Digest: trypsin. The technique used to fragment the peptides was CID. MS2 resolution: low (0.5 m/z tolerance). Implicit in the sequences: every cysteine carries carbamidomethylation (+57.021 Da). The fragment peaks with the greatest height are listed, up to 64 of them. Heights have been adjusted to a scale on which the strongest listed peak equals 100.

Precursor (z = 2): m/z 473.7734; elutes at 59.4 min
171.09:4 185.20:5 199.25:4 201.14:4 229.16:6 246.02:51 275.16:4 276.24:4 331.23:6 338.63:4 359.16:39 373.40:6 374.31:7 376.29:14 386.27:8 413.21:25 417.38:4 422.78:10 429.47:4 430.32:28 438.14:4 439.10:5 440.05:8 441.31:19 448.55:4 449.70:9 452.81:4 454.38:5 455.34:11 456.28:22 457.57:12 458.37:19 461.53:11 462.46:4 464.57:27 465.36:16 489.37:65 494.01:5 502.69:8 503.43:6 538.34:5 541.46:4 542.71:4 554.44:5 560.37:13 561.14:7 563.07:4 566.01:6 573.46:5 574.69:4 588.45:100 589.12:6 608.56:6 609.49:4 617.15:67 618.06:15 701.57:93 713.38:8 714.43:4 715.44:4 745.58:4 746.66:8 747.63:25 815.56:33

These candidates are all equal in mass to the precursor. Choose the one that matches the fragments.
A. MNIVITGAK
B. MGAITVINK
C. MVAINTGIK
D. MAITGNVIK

A
Ion types: b and y; matched: 9 for A, 5 for B, 2 for C and 4 for D.

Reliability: 0.99
Ions assigned: y2-NH3+ (201.14); b2-NH3+ (229.16); b2+ (246.02); y3+ (275.16); a3+ (331.23); b3+ (359.16); y4+ (376.29); a4+ (430.32); b4-NH3+ (441.31); b4+ (458.37); y5+ (489.37); b5-NH3+ (554.44); y6+ (588.45); y7+ (701.57); y8+ (815.56)